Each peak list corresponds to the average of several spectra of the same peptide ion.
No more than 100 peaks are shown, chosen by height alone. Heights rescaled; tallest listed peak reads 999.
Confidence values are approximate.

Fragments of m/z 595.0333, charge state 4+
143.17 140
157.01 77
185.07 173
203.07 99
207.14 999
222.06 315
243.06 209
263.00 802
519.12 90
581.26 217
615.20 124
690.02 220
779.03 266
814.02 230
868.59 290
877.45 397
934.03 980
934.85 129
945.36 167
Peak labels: 877.45 -> y14^2; 934.03 -> y15^2; 868.59 -> y14-H2O^2
Best hit: TFDM[+15.9949]IEEIAEKEDKEDYKK, 60%

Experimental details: Sample from Zea mays. Which fragmentation method? HCD. The fragment scans are low resolution (about ±0.5 m/z).